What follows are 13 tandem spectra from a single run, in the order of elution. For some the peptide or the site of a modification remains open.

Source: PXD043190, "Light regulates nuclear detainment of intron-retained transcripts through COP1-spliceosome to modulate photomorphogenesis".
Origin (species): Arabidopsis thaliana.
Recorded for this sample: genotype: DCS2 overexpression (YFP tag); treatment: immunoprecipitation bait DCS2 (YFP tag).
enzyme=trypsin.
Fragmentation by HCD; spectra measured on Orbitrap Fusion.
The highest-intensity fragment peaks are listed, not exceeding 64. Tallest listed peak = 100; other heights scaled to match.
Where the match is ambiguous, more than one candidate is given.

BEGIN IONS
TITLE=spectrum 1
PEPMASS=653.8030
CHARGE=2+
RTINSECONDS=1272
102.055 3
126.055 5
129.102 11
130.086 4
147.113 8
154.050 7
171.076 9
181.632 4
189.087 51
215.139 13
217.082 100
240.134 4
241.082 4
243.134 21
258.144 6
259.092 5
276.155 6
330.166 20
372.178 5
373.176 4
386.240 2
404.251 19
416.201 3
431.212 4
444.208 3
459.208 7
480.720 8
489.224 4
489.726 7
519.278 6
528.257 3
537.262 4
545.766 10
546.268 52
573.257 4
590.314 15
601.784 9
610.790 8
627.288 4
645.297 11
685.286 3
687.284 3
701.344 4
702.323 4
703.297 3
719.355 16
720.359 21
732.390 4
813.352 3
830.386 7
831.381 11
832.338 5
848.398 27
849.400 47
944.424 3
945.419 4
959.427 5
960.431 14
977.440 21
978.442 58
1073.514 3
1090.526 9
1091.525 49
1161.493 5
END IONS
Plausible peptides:
1. SELEEEADKEK: 99%
Calculated mass: 1305.5936 Da
Precursor mass error: -1.7 ppm
Source protein: DEAD-box ATP-dependent RNA helicase 35 (RH35, Q9LU46)
Peptide ends: one end was not made by the enzyme
Residues whose order the peaks leave open: S1-E2
Annotated peaks: 102.055 immonium E; 129.102 y1-18; 130.086 y1-17; 147.113 y1; 189.087 a2; 215.139 int(EL-28); 217.082 b2; 241.082 int(EE-18); 243.134 int(EL); 258.144 y2-18; 259.092 int(EE); 276.155 y2; 330.166 b3; 372.178 int(ELE); 386.240 y3-18; 404.251 y3; 431.212 a4; 444.208 int(EADK); 459.208 b4; 489.224 y8(2+); 519.278 y4; 545.766 y9(2+); 590.314 y5; 701.344 y6-18; 702.323 y6-17; 719.355 y6; 830.386 y7-18; 848.398 y7; 959.427 y8-18; 977.440 y8; 1090.526 y9

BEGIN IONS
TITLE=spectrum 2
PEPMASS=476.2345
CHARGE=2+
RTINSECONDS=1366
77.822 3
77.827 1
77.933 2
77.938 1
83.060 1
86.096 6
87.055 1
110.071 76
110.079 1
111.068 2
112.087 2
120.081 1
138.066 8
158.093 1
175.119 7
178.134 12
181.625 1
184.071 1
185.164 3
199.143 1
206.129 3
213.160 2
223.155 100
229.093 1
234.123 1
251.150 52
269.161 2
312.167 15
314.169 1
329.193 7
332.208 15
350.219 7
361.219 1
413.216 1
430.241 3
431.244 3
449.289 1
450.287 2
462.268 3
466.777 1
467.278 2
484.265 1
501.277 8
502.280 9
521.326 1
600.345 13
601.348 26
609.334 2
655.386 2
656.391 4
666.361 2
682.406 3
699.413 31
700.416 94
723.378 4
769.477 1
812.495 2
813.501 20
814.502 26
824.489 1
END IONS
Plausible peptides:
1. NNGGFTSVR: 85%
Calculated mass: 950.4570 Da
Precursor mass error: -2.7 ppm
Peptide ends: one end was not made by the enzyme
Residues whose order the peaks leave open: S7-V8
Annotated peaks: 87.055 a1; 112.087 immonium R-17; 120.081 immonium F; 158.093 y1-17; 175.119 y1; 229.093 b2; 361.219 y3; 462.268 y4; 609.334 y5; 666.361 y6; 723.378 y7

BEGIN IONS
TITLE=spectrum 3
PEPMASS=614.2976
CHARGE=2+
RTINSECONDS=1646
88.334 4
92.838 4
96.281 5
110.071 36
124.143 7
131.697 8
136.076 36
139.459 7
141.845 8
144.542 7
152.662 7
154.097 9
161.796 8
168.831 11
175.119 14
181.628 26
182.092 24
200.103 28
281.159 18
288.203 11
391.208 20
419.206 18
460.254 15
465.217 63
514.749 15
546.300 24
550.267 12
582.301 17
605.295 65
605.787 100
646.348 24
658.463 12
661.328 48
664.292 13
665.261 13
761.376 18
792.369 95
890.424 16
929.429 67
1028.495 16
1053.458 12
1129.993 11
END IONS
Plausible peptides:
1. QAVHMDISGNR: 99%
Calculated mass: 1226.5826 Da
Precursor mass error: -1.6 ppm
Peptide ends: one end was not made by the enzyme
Residues whose order the peaks leave open: I7-N10
Annotated peaks: 110.071 immonium H; 175.119 y1; 182.092 b2-18; 200.103 b2; 281.159 b3-18; 419.206 b4-17; 465.217 y8(2+); 514.749 y9(2+); 546.300 y5; 550.267 y10(2+); 605.295 precursor-18(2+); 605.787 precursor-17(2+); 661.328 y6; 664.292 b6-18; 792.369 y7; 929.429 y8; 1028.495 y9

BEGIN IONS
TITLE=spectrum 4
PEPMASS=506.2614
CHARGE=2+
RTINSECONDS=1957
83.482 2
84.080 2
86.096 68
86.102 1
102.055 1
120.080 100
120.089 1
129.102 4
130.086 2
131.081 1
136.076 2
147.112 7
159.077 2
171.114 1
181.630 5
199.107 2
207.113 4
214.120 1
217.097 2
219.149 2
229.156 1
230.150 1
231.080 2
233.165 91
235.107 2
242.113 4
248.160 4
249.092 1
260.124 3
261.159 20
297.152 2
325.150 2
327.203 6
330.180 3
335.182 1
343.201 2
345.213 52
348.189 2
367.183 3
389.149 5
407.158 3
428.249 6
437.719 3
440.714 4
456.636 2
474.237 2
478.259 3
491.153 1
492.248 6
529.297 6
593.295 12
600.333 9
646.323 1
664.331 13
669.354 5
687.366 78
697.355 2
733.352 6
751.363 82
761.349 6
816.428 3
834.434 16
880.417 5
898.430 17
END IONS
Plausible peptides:
1. LFSATM[Oxidation]PTK: 99%
Calculated mass: 1010.5107 Da
Precursor mass error: -2.4 ppm
Peptide ends: one end was not made by the enzyme
Residues whose order the peaks leave open: none
Annotated peaks: 84.080 immonium K-17; 86.096 immonium L/I; 120.080 immonium F; 129.102 y1-18; 130.086 y1-17; 131.081 int(SA-28); 147.112 y1; 159.077 int(SA); 171.114 int(PT-28); 199.107 int(PT); 207.113 int(FS-28); 217.097 int(FS-18); 230.150 y2-18; 231.080 int(TM[Oxidation]-18); 233.165 a2; 235.107 int(FS); 242.113 int(SAT-18); 248.160 y2; 249.092 int(TM[Oxidation]); 260.124 int(SAT); 261.159 b2; 297.152 y5(2+); 327.203 y3-18; 330.180 b3-18; 345.213 y3; 348.189 b3; 367.183 y7-18(2+); 407.158 int(SATM[Oxidation]); 428.249 y4-64; 440.714 y8-18(2+); 474.237 y4-18; 492.248 y4; 529.297 y5-64; 593.295 y5; 600.333 y6-64; 646.323 y6-18; 664.331 y6; 687.366 y7-64; 733.352 y7-18; 751.363 y7; 834.434 y8-64; 880.417 y8-18; 898.430 y8

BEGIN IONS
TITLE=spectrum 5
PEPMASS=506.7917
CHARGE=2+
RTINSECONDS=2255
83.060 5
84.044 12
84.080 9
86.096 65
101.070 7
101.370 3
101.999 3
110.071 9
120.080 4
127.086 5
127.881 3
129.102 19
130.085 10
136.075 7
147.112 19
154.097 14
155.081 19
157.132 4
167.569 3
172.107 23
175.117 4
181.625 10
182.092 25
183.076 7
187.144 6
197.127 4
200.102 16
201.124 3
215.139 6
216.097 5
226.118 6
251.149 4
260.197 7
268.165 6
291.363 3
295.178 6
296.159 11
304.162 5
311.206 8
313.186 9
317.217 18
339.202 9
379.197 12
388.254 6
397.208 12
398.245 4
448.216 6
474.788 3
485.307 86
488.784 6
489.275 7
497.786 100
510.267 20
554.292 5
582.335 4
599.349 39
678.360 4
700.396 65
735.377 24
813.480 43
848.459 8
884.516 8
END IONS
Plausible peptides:
1. QALTNPAGLK: 99%
Calculated mass: 1011.5713 Da
Precursor mass error: -2.4 ppm
Peptide ends: one end was not made by the enzyme
Residues whose order the peaks leave open: none
Annotated peaks: 84.044 immonium Q-17; 84.080 immonium K-17; 86.096 immonium L/I; 101.070 a1; 129.102 y1-18; 130.085 y1-17; 147.112 y1; 172.107 a2; 182.092 b2-18; 183.076 b2-17; 187.144 int(LT-28); 197.127 int(LT-18); 200.102 b2; 215.139 int(LT); 216.097 int(TN); 226.118 int(PAG); 260.197 y2; 295.178 b3-18; 296.159 b3-17; 313.186 b3; 317.217 y3; 339.202 int(PAGL); 388.254 y4; 397.208 b4-17; 485.307 y5; 497.786 precursor-18(2+); 510.267 b5-18; 599.349 y6; 678.360 b7-18; 700.396 y7; 735.377 b8-18; 813.480 y8; 848.459 b9-18; 884.516 y9

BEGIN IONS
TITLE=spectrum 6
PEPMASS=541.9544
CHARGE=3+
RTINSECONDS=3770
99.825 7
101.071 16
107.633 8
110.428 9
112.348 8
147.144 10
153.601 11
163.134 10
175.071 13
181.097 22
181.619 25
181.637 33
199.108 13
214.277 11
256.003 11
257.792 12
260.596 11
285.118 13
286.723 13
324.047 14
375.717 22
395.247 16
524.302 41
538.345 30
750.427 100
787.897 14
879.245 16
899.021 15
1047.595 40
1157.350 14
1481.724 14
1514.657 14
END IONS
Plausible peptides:
1. SSQSSVPTVPDHLLR with an M+1 precursor: 90%
Calculated mass: 1621.8424 Da
Residues whose order the peaks leave open: Q3-V6, P7-V9, P10-D11, H12-R15
Annotated peaks: 101.071 immonium Q; 175.071 b2; 181.097 int(PT-18); 199.108 int(PT); 285.118 b3-18; 375.717 y6(2+); 524.302 y9(2+); 538.345 y4; 750.427 y6; 1047.595 y9

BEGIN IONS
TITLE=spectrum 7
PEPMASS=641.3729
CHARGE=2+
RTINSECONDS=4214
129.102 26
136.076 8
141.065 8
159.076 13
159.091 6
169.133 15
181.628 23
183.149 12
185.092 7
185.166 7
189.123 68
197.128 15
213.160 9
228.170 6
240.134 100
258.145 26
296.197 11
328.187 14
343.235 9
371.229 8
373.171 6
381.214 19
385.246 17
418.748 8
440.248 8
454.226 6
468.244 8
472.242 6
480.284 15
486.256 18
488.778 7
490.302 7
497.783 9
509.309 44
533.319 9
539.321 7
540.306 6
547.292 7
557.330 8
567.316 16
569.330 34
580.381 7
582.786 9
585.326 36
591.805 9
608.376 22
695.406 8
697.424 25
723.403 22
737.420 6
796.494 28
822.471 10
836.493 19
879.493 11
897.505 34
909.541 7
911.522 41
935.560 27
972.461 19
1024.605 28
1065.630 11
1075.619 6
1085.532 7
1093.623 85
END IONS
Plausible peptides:
1. GTVLDVKPSPVVA: 99%
Calculated mass: 1280.7340 Da
Precursor mass error: -2.1 ppm
Peptide ends: one end was not made by the enzyme
Residues whose order the peaks leave open: G1-T2, P8-S9, V12-A13
Annotated peaks: 141.065 b2-18; 159.076 b2; 169.133 int(PV-28); 185.092 int(PS); 185.166 int(VL-28); 189.123 y2; 197.128 int(PV); 213.160 int(VL); 228.170 int(VK); 240.134 b3-18; 258.145 b3; 296.197 int(PVV); 328.187 int(VLD); 343.235 a4; 371.229 b4; 381.214 int(PSPV); 385.246 y4; 440.248 b9-18(2+); 468.244 b5-18; 480.284 int(PSPVV); 486.256 b5; 488.778 b10-18(2+); 497.783 b10(2+); 557.330 a6; 567.316 b6-18; 569.330 y6; 585.326 b6; 695.406 b7-18; 697.424 y7; 796.494 y8; 879.493 b9-18; 897.505 b9; 911.522 y9; 1024.605 y10; 1065.630 a11; 1075.619 b11-18; 1093.623 b11

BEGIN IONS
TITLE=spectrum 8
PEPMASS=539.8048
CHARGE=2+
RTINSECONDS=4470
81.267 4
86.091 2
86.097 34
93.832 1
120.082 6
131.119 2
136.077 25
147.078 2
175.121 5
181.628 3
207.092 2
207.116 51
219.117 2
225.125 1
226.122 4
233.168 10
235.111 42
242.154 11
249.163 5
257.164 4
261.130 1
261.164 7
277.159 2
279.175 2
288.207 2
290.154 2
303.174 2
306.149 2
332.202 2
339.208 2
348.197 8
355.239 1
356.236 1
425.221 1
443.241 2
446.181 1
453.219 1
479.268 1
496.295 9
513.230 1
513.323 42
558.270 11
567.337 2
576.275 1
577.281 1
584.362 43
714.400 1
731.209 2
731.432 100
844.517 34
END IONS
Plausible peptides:
1. AYIFAPQIR: 99%
Calculated mass: 1077.5971 Da
Precursor mass error: -1.9 ppm
Peptide ends: one end was not made by the enzyme
Residues whose order the peaks leave open: A1-Y2, P6-Q7
Annotated peaks: 86.097 immonium L/I; 120.082 immonium F; 136.077 immonium Y; 175.121 y1; 207.116 a2; 219.117 int(FA); 226.122 int(PQ); 233.168 int(IF-28); 235.111 b2; 242.154 int(QI); 249.163 int(YI-28); 257.164 y4(2+); 261.164 int(IF); 277.159 int(YI); 288.207 y2; 332.202 int(IFA); 339.208 int(PQI); 348.197 b3; 496.295 y4-17; 513.323 y4; 567.337 y5-17; 584.362 y5; 714.400 y6-17; 731.432 y6; 844.517 y7

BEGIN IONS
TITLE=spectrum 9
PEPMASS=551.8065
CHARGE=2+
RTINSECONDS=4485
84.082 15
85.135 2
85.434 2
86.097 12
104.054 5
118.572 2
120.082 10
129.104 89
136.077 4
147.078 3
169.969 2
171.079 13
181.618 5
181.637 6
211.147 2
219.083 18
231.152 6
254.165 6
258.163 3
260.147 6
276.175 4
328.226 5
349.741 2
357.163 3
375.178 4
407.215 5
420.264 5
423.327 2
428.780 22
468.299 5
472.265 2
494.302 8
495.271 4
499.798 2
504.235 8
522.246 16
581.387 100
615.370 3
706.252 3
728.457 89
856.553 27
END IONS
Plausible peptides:
1. DMKFPRPVL: 99%
Calculated mass: 1101.6005 Da
Precursor mass error: -1.8 ppm
Source protein: DEAD-box ATP-dependent RNA helicase 35 (RH35, Q9LU46)
Peptide ends: one end was not made by the enzyme
Residues whose order the peaks leave open: P5-R6, P7-L9
Annotated peaks: 84.082 immonium K-17; 86.097 immonium L/I; 104.054 immonium M; 120.082 immonium F; 219.083 a2; 254.165 int(PR); 260.147 int(MK); 276.175 int(KF); 328.226 y3; 357.163 b3-18; 375.178 b3; 407.215 int(MKF); 420.264 y7-17(2+); 428.780 y7(2+); 494.302 y8(2+); 504.235 b4-18; 522.246 b4; 581.387 y5; 728.457 y6; 856.553 y7

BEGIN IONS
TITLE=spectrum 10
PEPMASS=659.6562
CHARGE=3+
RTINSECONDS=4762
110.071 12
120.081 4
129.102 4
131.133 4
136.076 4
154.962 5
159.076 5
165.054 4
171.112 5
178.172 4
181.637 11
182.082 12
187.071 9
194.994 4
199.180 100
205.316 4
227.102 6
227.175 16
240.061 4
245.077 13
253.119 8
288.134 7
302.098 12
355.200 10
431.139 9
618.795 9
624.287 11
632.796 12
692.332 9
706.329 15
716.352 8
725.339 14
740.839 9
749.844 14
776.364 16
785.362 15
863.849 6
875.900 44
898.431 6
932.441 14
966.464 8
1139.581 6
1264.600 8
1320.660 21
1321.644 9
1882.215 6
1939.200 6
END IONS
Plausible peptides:
1. LLGEDEPEKLQTHFSAY: 99%
Calculated mass: 1975.9527 Da
Precursor mass error: -3.0 ppm
Peptide ends: one end was not made by the enzyme
Residues whose order the peaks leave open: G3-E6, P7-K9, L10-S15
Annotated peaks: 110.071 immonium H; 120.081 immonium F; 136.076 immonium Y; 159.076 int(SA); 171.112 int(LG); 182.082 y1; 187.071 int(GE); 199.180 a2; 227.102 int(EP); 227.175 b2; 245.077 int(ED); 253.119 y2; 302.098 int(GED); 355.200 int(PEK); 431.139 int(GEDE); 716.352 y12-18(2+); 875.900 y15(2+); 932.441 y16(2+); 966.464 y8; 1320.660 y11

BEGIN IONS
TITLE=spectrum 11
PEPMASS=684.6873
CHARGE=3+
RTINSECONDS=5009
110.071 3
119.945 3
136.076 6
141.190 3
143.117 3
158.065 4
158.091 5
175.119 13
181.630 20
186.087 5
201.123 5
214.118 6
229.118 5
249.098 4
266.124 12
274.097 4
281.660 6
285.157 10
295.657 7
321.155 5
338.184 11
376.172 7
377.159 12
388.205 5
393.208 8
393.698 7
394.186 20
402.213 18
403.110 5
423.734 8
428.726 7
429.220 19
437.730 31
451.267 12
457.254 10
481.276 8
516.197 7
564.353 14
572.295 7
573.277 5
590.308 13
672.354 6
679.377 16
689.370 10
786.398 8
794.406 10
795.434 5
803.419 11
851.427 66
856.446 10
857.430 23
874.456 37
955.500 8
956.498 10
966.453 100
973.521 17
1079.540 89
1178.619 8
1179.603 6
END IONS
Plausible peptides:
1. QHQPVVNAVIDGDDIIYR: 99%
Calculated mass: 2051.0436 Da
Precursor mass error: -1.7 ppm
Peptide ends: one end was not made by the enzyme
Residues whose order the peaks leave open: Q1-H2, P4-V5
Annotated peaks: 110.071 immonium H; 136.076 immonium Y; 158.091 y1-17; 175.119 y1; 186.087 int(NA); 201.123 int(ID-28); 214.118 int(VN); 229.118 int(ID); 249.098 b2-17; 266.124 b2; 285.157 int(VNA); 295.657 b5(2+); 321.155 y2-17; 338.184 y2; 376.172 b3-18; 377.159 b3-17; 393.208 b7-18(2+); 393.698 b7-17(2+); 394.186 b3; 402.213 b7(2+); 403.110 int(DGDD); 428.726 b8-18(2+); 429.220 b8-17(2+); 437.730 b8(2+); 451.267 y3; 481.276 int(PVVNA); 564.353 y4; 572.295 b5-18; 573.277 b5-17; 590.308 b5; 672.354 b6-17; 679.377 y5; 689.370 b6; 786.398 b7-17; 794.406 y6; 803.419 b7; 851.427 y7; 856.446 b8-18; 857.430 b8-17; 874.456 b8; 955.500 b9-18; 956.498 b9-17; 966.453 y8; 973.521 b9; 1079.540 y9; 1178.619 y10

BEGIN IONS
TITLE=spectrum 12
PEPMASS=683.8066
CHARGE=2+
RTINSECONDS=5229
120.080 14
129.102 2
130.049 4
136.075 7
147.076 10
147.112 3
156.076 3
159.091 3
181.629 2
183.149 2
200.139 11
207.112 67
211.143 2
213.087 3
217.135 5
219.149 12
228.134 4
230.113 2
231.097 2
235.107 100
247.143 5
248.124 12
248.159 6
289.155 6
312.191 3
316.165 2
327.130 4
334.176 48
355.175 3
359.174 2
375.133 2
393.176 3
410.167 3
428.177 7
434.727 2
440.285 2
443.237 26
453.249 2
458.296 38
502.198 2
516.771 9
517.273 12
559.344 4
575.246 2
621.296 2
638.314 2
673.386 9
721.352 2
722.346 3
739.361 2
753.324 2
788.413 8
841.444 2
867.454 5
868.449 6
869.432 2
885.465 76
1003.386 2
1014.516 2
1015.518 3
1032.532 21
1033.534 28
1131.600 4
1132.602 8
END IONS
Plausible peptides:
1. NIMENPAWYTQ: 55%
Annotated peaks: 130.049 y1-17; 136.075 immonium Y; 147.076 y1; 159.091 immonium W; 200.139 a2; 228.134 b2; 230.113 y2-18; 231.097 y2-17; 248.124 y2; 359.174 b3; 393.176 y3-18; 753.324 b7-17

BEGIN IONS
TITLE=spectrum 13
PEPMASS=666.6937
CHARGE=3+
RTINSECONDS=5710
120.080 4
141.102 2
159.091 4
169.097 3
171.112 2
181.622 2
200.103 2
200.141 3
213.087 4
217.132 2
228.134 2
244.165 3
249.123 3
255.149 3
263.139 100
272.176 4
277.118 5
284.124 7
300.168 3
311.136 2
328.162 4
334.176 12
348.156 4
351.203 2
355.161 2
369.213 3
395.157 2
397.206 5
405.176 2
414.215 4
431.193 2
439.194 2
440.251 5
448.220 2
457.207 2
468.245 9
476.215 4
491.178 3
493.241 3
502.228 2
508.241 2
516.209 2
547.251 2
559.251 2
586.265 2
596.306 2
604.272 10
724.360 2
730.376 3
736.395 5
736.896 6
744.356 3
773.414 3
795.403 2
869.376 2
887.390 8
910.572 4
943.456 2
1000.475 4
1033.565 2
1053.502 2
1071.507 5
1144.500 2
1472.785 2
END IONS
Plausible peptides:
1. WLNIPDYDAPTQLVKPK: 35%
Annotated peaks: 159.091 immonium W; 244.165 y2; 272.176 a2; 300.168 b2; 414.215 b3; 736.395 y13(2+); 736.896 y13(2+) 13C; 910.572 y8